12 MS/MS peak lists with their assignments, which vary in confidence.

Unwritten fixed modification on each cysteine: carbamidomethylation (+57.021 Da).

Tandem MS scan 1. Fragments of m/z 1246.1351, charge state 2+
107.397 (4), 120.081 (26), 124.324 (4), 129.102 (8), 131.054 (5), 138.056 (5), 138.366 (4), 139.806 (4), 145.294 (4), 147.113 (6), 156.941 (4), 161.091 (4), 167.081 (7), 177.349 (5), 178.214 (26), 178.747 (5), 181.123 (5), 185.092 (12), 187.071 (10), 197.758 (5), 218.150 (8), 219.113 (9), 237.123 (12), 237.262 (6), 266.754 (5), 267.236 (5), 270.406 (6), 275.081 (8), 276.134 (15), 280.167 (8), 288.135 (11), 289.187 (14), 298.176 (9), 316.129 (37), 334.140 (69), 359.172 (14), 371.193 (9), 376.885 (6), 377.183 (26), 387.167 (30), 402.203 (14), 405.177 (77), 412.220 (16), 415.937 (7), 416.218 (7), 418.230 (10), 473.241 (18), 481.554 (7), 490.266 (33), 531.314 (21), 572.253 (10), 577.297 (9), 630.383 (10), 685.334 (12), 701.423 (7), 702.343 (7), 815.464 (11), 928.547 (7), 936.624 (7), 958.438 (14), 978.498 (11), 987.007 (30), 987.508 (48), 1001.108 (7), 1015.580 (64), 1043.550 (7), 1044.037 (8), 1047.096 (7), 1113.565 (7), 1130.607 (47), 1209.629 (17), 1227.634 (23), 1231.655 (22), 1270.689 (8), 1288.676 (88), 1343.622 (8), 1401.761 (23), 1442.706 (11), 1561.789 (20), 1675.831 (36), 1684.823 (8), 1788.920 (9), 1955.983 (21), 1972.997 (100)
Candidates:
#1 EGFAIPSINCIGTN[Deamidated]SINAVLEAAK via the M+1 peak	confident
Molecular formula: C108H176N28O37S
Cleavages seen: 20 of 23
Explained peaks:
1972.997  y19+
1288.676  y13+
405.177  b4+
334.140  b3+
1015.580  y10+
987.508  y19++ isotope
1130.607  y11+
316.129  b3-H2O+
387.167  b4-H2O+
987.007  y19++
120.081  imm(F)
377.183  a4+
1401.761  y14+
1231.655  y12+
1955.983  y19-NH3+
531.314  y5+
1561.789  y15+
412.220  int(PSIN)
276.134  int(GFA)
289.187  y3+
185.092  int(PS)
685.334  int(PSINCI)
815.464  y8+
978.498  y19-NH3++
630.383  y6+
187.071  b2+
418.230  y4+
572.253  int(PSINC)
298.176  int(IPS)
1788.920  y17+
219.113  int(FA)
218.150  y2+
1044.037  y20++ isotope
129.102  y1-H2O+
275.081  int(NC)
1343.622  b13-NH3+
280.167  int(IPS-H2O)
701.423  y7+
1043.550  y20++
928.547  y9+
702.343  b7+
167.081  int(PS-H2O)
147.113  y1+

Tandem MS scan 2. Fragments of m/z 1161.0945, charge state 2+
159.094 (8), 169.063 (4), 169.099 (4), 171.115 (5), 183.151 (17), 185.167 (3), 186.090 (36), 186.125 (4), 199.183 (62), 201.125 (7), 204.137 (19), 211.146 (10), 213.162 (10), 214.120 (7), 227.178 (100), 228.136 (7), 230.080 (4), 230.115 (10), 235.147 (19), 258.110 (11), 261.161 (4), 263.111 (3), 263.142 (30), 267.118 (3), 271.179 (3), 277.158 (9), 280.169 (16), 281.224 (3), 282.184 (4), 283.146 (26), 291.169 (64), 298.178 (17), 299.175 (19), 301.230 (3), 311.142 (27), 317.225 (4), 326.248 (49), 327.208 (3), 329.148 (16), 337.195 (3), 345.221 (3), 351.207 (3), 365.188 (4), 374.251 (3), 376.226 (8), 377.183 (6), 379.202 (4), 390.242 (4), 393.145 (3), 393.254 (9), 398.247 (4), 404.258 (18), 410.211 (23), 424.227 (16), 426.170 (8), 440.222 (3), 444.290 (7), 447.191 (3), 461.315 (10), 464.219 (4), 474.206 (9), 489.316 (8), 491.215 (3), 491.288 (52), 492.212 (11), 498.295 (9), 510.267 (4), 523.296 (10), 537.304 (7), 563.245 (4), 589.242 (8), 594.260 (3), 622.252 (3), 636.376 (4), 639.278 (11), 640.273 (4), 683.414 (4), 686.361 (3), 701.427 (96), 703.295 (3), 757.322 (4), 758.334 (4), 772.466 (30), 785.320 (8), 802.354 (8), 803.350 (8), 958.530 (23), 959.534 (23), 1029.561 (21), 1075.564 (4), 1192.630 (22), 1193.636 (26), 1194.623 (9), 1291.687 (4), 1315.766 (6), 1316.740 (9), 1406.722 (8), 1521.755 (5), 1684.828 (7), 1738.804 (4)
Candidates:
#1 LIVYFYDN[Deamidated]VYAGEAPISISGK via the M+1 peak	confident
Molecular formula: C110H162N22O33
Cleavages seen: 16 of 20
Explained peaks:
227.178  b2+
701.427  y7+
291.169  y3+
199.183  a2+
491.288  y5+
326.248  b3+
772.466  y8+
263.142  int(VY)
311.142  int(YF)
283.146  int(YF-CO)
1193.636  y12+ isotope
959.534  y10+ isotope
958.530  y10+
410.211  int(VYF)
1192.630  y12+
1029.561  y11+
204.137  y2+
235.147  int(VY-CO)
404.258  y4+
183.151  int(PI-CO)
298.178  int(PIS)
329.148  int(AGEA)
280.169  int(PIS-H2O)
258.110  int(AGE)
213.162  int(IV)
523.296  int(IVYF)
461.315  a4+
211.146  int(PI)
1194.623  y12+ 2nd isotope
474.206  int(YFY)
498.295  int(PISIS)
426.170  int(FYD)
376.226  int(IVY)
589.242  int(YFYD)
489.316  b4+
1406.722  y14+
1684.828  y16+
201.125  int(IS)
1521.755  y15+
1291.687  y13+
186.125  y2-H2O+
683.414  y7-H2O+
282.184  int(API)
636.376  b5+
169.099  int(AP)
185.167  int(IV-CO)

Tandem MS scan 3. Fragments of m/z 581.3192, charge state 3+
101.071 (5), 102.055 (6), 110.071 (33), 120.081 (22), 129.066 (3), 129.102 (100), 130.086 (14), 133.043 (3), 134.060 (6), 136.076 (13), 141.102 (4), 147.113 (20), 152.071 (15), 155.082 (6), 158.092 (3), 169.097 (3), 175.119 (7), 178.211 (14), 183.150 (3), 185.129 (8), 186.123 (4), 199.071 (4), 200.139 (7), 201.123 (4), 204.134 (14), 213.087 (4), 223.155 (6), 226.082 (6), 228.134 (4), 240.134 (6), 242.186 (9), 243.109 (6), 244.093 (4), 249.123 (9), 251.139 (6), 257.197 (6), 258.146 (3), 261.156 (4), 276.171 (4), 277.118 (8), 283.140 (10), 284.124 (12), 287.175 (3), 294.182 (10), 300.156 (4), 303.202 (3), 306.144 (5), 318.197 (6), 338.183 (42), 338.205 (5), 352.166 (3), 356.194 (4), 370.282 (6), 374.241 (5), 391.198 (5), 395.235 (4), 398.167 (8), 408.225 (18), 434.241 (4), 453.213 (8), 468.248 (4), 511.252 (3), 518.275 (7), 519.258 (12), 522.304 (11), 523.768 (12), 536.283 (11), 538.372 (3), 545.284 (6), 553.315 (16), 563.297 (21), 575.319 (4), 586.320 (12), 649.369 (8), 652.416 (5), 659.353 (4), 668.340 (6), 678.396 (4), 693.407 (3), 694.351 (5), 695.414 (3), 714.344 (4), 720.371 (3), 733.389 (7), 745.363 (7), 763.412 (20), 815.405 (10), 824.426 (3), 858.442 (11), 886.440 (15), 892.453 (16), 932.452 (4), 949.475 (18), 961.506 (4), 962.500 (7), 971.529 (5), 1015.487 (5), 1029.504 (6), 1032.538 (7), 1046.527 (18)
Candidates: unidentified

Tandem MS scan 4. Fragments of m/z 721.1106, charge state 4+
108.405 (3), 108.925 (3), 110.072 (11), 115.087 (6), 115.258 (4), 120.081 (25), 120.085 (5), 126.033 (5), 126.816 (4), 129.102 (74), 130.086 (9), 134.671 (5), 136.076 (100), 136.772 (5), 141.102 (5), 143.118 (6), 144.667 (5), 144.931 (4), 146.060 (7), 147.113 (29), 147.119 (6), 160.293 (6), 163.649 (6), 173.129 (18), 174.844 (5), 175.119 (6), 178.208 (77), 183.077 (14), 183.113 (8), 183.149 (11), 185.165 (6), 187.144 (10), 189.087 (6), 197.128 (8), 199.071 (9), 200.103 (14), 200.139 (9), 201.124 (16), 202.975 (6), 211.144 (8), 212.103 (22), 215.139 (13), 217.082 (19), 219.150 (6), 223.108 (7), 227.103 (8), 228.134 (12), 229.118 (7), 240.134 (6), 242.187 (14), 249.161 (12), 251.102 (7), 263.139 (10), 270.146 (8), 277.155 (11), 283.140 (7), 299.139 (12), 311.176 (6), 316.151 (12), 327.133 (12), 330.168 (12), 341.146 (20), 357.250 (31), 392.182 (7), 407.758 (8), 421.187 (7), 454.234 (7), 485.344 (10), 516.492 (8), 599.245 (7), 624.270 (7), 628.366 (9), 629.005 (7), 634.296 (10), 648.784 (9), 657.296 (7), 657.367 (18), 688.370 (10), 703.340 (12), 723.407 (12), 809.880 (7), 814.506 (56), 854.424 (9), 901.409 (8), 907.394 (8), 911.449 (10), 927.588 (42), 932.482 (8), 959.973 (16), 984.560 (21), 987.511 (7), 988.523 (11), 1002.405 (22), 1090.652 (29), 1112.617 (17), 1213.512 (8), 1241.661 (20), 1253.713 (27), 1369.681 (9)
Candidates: unidentified

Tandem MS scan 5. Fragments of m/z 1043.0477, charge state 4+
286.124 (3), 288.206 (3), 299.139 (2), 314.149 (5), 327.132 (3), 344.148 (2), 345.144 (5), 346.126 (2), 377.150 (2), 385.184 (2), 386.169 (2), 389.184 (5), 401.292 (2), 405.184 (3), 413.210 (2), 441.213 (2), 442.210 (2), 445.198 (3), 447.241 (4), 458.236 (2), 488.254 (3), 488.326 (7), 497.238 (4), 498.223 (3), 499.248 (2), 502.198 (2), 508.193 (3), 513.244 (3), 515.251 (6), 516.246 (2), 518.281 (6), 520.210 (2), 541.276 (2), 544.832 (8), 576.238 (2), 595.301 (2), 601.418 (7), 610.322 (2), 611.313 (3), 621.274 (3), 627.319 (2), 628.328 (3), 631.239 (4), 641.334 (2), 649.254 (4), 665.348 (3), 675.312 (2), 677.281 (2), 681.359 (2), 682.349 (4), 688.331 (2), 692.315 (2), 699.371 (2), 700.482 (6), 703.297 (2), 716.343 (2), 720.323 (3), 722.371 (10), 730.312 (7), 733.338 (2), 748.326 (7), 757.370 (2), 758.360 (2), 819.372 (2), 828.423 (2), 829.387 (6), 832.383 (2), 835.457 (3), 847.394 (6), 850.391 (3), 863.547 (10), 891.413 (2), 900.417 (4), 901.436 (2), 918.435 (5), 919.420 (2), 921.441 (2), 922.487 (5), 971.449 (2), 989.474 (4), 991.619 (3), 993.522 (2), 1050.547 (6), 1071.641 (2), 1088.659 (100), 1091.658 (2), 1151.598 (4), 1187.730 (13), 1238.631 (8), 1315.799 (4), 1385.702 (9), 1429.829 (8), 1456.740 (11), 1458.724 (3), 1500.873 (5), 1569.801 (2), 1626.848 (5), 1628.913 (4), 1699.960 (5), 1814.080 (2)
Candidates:
#1 ATMTDEVVAATTNSILTQSAM[Oxidation]AMIAQANQVPQYVLSLLR via the M+2 peak	tentative
#2 ATMTDEVVAATTNSILTQSAMAM[Oxidation]IAQANQVPQYVLSLLR via the M+2 peak	doubtful
#3 ATMTDEVVAATTN[Deamidated]SILTQSAM[Oxidation]AMIAQANQVPQYVLSLLR via the M+1 peak	doubtful
Explained peaks, taking the likeliest candidate:
1088.659  y9+
1187.730  y10+
863.547  y7+
544.832  y9++
1429.829  y12+
730.312  b7-H2O+
748.326  b7+
488.326  y4+
601.418  y5+
700.482  y6+
829.387  b8-H2O+
847.394  b8+
918.435  b9+
1500.873  y13+
1699.960  y15+
389.184  int(PQY)
314.149  int(QAN)
631.239  b6-H2O+
900.417  b9-H2O+
1628.913  y14+
649.254  b6+
1315.799  y11+
989.474  b10+
286.124  b3-H2O+
288.206  y2+
488.254  int(VPQY)
991.619  y8+
445.198  int(TDEV)
720.323  a7+
405.184  b4+
971.449  b10-H2O+
1071.641  y9-NH3+
520.210  b5+
346.126  int(TDE)
344.148  int(DEV)
385.184  int(AQAN)
901.436  b9-H2O+ isotope
401.292  y3+
502.198  b5-H2O+
377.150  int(SAM[Oxidation]A)
442.210  int(QANQ)

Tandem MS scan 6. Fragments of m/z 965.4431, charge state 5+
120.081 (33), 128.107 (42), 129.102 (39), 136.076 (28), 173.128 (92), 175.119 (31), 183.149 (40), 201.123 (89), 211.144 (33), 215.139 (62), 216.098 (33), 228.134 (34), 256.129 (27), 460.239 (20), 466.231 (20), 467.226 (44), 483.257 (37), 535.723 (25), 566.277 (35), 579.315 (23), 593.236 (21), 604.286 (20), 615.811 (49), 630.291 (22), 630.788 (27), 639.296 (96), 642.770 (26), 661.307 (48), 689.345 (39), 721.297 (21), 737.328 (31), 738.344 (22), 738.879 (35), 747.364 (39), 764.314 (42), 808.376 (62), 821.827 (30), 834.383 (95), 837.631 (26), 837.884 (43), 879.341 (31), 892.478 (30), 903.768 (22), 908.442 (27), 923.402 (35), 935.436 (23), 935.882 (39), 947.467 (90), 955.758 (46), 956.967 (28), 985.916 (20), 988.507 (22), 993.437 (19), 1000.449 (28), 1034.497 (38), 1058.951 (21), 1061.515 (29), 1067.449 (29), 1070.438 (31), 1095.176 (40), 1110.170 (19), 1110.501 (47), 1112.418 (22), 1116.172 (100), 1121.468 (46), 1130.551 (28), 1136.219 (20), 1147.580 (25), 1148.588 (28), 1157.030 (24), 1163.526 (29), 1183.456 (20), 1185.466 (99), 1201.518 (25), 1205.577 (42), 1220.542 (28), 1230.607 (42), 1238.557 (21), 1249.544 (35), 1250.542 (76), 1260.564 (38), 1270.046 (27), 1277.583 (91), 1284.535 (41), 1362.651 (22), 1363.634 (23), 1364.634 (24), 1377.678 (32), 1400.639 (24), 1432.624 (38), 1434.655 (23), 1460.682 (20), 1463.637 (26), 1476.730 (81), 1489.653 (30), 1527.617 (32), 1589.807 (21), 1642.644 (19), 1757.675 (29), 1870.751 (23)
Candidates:
#1 VTPIKCDGYLNTDPGTINPVEHGEVFVLDDGGEVDM[Oxidation]DFGHYER	confident
Molecular formula: C210H312N54O73S2
Cleavages seen: 22 of 42
Explained peaks:
1116.172  y30+++
1185.466  y9+
173.128  a2+
201.123  b2+
808.376  y6+
661.307  y5+
1121.468  y9-CH4SO+
467.226  y3+
764.314  y13++
1284.535  y10+
935.882  y16++
1432.624  y25++
1034.497  b9+
483.257  int(PGTIN)
923.402  y7+
120.081  imm(F)
1527.617  y13+
175.119  y1+
879.341  y15++
1070.438  y8+
1489.653  y26++
821.827  y14++
1757.675  y15+
136.076  imm(Y)
1220.542  y10-CH4SO+
1148.588  b10+ isotope
1130.551  b10-NH3+
1270.046  y22++
256.129  int(PGT)
642.770  y10++
1463.637  y13-CH4SO+
1147.580  b10+
1201.518  y21++
535.723  y8++
1400.639  y25-CH4SO++
1870.751  y16+
593.236  y9++
1058.951  y18++
1460.682  b13-NH3+
604.286  y4+
1642.644  y14+
993.437  y26+++

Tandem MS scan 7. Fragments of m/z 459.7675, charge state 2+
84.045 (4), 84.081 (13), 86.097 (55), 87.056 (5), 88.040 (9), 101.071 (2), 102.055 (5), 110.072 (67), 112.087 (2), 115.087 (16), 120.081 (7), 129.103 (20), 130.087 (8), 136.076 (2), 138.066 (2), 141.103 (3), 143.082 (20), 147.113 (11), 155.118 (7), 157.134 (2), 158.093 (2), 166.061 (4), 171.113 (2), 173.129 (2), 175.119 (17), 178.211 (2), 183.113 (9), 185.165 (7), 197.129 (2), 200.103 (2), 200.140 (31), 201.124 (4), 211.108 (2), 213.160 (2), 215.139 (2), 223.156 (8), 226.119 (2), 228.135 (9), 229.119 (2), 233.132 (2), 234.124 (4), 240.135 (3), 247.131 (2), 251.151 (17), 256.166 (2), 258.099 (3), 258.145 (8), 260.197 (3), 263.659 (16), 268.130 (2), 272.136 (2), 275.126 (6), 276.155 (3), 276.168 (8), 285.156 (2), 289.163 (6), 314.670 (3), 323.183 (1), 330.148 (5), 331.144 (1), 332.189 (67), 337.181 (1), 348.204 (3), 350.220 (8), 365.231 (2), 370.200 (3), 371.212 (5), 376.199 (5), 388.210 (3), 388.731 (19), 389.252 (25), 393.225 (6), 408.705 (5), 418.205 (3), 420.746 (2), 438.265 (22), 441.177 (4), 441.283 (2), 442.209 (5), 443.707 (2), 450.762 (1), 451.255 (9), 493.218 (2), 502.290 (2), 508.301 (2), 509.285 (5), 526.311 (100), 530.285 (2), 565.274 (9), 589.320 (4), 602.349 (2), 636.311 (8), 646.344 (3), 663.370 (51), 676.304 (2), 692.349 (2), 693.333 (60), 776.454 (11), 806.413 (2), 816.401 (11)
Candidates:
#1 [Acetyl]-VLHHLTR via the M+1 peak	fairly confident
Molecular formula: C41H68N14O10
Cleavages seen: 6 of 6
Explained peaks:
526.311  y4+
110.072  imm(H)
332.189  y5++
86.097  imm(L/I)
663.370  y5+
389.252  y3+
388.731  y6++
175.119  y1+
251.151  int(LH)
263.659  y4++
776.454  y6+
276.168  y2+
223.156  int(LH-CO)
275.126  int(HH)
509.285  y4-NH3+
646.344  y5-NH3+
388.210  int(LHH)
158.093  y1-NH3+
215.139  int(LT)
247.131  int(HH-CO)
112.087  imm(R-NH3)
197.129  int(LT-H2O)
508.301  y4-H2O+
323.183  y5-H2O++

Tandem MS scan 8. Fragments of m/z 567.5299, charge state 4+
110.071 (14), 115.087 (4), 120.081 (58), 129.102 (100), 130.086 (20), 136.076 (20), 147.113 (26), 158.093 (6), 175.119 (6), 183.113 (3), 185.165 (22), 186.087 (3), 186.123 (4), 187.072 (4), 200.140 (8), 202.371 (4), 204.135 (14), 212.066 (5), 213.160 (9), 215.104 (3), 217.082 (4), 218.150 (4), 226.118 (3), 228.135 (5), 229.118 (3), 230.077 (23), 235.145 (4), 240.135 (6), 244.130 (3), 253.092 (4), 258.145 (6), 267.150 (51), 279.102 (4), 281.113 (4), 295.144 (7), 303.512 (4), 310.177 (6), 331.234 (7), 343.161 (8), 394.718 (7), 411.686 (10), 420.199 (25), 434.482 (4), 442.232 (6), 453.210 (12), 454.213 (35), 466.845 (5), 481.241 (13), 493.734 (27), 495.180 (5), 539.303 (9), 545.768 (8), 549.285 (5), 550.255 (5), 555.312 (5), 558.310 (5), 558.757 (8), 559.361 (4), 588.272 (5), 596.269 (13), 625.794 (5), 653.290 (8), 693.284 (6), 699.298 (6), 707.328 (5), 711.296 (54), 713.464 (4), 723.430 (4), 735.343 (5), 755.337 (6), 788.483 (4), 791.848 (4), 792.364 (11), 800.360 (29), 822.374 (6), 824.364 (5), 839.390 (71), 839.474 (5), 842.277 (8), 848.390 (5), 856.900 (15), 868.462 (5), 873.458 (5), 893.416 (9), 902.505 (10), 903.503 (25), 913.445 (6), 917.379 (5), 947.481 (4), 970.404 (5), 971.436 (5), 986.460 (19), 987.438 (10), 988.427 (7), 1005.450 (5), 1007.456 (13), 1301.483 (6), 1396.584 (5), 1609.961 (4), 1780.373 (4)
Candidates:
#1 IVDNIIGEYDKNTGGCKADGK	confident
Molecular formula: C95H155N27O35S
Cleavages seen: 12 of 20
Explained peaks:
129.102  y1-H2O+
800.360  y15++
147.113  y1+
185.165  a2+
136.076  imm(Y)
130.086  y1-NH3+
856.900  y16++
204.135  y2+
1007.456  y10+
792.364  y8+
893.416  y9+
213.160  b2+
343.161  int(DNI)
442.232  b4+
913.445  y17++
310.177  b3-H2O+
735.343  y7+
848.390  y16-NH3++
555.312  b5+
707.328  y13++
625.794  y12++
186.123  y2-H2O+
791.848  y15-NH3++

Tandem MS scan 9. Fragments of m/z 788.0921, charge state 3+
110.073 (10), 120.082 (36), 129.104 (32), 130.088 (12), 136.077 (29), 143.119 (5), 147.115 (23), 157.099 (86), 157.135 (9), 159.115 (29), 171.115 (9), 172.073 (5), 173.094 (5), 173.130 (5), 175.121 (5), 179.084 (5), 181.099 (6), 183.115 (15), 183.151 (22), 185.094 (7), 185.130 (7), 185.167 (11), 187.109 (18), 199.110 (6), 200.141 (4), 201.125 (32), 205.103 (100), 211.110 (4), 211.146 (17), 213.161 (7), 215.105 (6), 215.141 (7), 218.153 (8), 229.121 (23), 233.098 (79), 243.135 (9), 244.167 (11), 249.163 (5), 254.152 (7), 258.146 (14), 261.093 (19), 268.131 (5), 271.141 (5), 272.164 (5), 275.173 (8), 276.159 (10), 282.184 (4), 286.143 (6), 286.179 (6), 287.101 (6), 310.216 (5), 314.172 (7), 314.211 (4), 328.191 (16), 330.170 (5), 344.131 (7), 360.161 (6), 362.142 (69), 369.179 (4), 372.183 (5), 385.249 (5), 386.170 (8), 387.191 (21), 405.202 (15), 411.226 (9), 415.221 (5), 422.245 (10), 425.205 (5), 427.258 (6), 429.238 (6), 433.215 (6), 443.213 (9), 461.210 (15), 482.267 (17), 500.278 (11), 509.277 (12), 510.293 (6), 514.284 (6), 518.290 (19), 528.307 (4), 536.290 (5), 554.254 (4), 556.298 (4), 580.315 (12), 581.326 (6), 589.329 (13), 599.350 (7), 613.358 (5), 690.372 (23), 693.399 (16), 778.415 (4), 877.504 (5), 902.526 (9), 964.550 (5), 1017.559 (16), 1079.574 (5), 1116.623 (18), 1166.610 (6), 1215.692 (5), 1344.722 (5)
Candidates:
#1 SVVGNDLLSPTLSN[Deamidated]SAILASFGAK	fairly confident
Molecular formula: C104H172N26O36
Cleavages seen: 13 of 23
Explained peaks:
120.082  imm(F)
201.125  y2-NH3+
129.104  y1-H2O+
159.115  a2+
147.115  y1+
387.191  int(N[Deamidated]SAI)
187.109  b2+
693.399  y7+
258.146  y3-NH3+
580.315  y6+
509.277  y5+
130.088  y1-NH3+
422.245  y4+
218.153  y2+
275.173  y3+
386.170  int(VGND)
254.152  int(SAI-H2O)
581.326  y6+ isotope
286.179  b3+
1166.610  y12+
286.143  int(SPT)
287.101  int(GND)
429.238  int(DLLS)
271.141  int(VGN)
268.131  int(SPT-H2O)
877.504  y9+
385.249  int(SAIL)
1079.574  y11+
272.164  int(SAI)
964.550  y10+
314.211  int(LLS)
200.141  y2-H2O+
554.254  b6-H2O+

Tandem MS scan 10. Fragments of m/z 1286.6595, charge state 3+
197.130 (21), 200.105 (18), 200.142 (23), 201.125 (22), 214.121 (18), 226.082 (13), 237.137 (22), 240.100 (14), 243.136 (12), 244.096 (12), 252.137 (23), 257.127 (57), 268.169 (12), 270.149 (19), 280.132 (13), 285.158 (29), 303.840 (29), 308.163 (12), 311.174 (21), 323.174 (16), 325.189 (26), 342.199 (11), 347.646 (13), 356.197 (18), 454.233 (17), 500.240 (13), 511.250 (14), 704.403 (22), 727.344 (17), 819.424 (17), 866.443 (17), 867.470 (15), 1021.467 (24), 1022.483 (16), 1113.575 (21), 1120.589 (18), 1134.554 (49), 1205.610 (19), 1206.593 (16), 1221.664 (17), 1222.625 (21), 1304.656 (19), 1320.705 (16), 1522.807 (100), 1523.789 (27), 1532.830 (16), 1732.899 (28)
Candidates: not identified

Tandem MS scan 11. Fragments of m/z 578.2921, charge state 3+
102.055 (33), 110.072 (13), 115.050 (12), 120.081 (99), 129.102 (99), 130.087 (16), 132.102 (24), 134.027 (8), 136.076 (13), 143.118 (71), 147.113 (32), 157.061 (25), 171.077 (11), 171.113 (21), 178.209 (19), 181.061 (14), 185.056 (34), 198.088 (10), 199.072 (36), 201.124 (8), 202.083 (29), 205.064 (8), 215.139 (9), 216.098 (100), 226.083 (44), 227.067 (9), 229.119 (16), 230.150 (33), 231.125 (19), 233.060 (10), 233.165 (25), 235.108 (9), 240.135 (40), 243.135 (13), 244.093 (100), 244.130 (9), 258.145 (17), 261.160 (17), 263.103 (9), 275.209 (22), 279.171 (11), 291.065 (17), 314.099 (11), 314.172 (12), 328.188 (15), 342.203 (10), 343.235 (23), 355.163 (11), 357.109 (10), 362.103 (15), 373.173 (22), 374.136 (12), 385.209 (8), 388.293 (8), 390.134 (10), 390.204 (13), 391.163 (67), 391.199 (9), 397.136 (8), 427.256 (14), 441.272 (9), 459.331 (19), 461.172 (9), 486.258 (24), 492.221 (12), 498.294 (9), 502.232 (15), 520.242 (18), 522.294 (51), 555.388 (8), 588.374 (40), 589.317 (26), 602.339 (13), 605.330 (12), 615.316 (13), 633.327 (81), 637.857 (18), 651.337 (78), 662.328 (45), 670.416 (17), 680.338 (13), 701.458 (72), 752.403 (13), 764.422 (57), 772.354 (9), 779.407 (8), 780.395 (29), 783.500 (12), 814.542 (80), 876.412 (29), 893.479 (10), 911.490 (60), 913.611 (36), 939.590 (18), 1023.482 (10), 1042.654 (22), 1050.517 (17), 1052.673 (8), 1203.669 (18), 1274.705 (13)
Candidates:
#1 SNEEACEVIIEAIKK	fairly confident
Molecular formula: C73H125N19O27S
Cleavages seen: 10 of 14
Explained peaks:
129.102  y1-H2O+
814.542  y7+
701.458  y6+
588.374  y5+
913.611  y8+
185.056  b2-NH3+
102.055  imm(E)
147.113  y1+
202.083  b2+
1042.654  y9+
275.209  y2+
459.331  y4+
130.087  y1-NH3+
314.099  b3-NH3+
388.293  y3+

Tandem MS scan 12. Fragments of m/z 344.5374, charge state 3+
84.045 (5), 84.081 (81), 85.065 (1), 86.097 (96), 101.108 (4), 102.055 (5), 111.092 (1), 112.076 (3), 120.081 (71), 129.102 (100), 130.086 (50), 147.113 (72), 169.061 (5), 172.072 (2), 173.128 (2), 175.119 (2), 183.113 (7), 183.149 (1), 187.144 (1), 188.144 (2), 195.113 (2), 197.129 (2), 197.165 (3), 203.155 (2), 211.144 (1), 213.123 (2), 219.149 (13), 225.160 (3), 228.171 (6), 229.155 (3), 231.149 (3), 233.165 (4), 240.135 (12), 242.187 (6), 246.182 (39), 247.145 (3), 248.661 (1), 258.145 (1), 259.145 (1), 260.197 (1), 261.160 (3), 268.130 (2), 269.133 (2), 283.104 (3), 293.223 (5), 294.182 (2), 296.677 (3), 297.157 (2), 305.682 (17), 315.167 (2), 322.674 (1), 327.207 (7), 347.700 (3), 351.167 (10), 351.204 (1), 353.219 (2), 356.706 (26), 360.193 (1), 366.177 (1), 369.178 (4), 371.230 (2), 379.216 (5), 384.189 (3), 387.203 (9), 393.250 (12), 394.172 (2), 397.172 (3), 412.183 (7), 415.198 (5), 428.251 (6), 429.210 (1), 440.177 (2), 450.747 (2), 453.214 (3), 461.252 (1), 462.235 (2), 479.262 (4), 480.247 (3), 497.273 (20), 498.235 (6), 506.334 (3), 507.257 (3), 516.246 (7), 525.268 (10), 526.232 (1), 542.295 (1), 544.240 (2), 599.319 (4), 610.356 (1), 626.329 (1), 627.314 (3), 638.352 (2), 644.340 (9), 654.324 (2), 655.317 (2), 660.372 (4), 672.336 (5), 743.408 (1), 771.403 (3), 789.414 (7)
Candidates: unknown

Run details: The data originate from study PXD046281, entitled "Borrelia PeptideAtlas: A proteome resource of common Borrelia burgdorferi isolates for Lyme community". Sample organism: Borreliella burgdorferi.